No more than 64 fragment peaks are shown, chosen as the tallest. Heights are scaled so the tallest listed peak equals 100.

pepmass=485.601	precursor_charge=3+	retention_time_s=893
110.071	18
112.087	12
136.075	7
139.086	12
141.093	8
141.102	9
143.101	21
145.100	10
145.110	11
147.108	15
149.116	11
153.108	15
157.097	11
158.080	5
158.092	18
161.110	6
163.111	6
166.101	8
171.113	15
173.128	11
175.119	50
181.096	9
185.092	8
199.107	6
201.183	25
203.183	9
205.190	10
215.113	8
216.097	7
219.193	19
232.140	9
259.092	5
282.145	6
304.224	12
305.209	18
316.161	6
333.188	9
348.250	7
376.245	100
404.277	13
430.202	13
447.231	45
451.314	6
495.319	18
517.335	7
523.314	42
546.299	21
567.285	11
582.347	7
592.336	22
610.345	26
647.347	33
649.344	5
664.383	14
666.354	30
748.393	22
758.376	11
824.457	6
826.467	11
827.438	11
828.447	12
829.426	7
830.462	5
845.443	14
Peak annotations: 175.119: y(1) +R | 232.140: y(2) +G | 333.188: y(3) +T | 447.231: y(4) +N | 546.299: y(5) +V | 647.347: y(6) +T | 748.393: y(7) +T | 845.443: y(8) +P | 376.245: b(1) +[iTRAQ8plex]-A | 523.314: b(2) +F | 610.345: b(3) +S | 158.092: y(1)-NH3 | 215.113: y(2)-NH3 | 316.161: y(3)-NH3 | 430.202: y(4)-NH3 | 827.438: y(8)-H2O | 592.336: b(3)-H2O | 348.250: a(1) | 495.319: a(2) | 157.097: internal SP-CO | 171.113: internal PT-CO | 181.096: internal PT-H2O | 185.092: internal SP | 199.107: internal PT | 216.097: internal NT | 112.087: imm R-NH3
Likeliest peptide: [iTRAQ8plex]-AFSPTTVNTGR (almost certain)
Intensity explained: 56%; Measured neutral mass: 1453.781 Da

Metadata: The sample was digested using trypsin. These spectra were measured on Q Exactive.